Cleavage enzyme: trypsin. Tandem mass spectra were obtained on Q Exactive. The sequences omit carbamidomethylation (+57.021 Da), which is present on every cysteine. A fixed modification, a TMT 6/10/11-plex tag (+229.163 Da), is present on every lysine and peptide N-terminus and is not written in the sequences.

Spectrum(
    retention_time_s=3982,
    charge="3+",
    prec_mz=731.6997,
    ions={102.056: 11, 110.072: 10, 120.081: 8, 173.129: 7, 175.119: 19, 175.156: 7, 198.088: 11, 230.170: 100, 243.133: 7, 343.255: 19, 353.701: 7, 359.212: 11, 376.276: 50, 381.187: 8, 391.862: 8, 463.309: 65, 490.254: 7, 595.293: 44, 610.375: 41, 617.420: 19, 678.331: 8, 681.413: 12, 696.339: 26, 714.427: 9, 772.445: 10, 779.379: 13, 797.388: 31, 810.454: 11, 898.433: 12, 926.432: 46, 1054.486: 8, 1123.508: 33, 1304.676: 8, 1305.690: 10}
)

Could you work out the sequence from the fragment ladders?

Neutral mass 2192.077 Da (precursor m/z 731.6997, 3+).

Series: y; read from: C-terminus; start: water plus a proton (19.018):
y1 376.276: +357.258 = K(+229.16)
y2 463.309: +87.033 = S
y3 610.375: +147.066 = F
y4 681.413: +71.038 = A
y5 810.454: +129.041 = E
Last y ion to whole peptide (MH+): 1382.63 = an open gap

b fragments, read from the N-terminus, starting with one proton (1.007):
b ion 595.293: +594.286 = an open gap
b ion 696.339: +101.046 = T
b ion 797.388: +101.049 = T
b ion 926.432: +129.044 = E
b ion 1054.486: +128.054 = Q

Given the precursor mass, the b ion at 1054.486 and the y ion at 810.454 break bonds that are 329.15 apart: an open gap

What the steps support is [594.286 Da]TTEQ[329.15 Da]EAFSK; they leave the rest open.

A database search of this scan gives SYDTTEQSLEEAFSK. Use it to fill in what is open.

[+229.1629]-SYD accounts for the 594.286 gap (calc. 594.285).
SLE accounts for the 329.15 gap (calc. 329.159).
Its calculated mass is 2192.089 Da, and the precursor gives 2192.077.

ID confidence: 0.99
Ion assignments: imm(E) (102.056), imm(F) (120.081), intact tag (230.170), int(LE) (243.133), y1 (376.276), y2 (463.309), b3 (595.293), y3 (610.375), b4-H2O (678.331), y4 (681.413), b4 (696.339), b5-H2O (779.379), b5 (797.388), y5 (810.454), a6 (898.433), b6 (926.432), b7 (1054.486), b8-H2O (1123.508)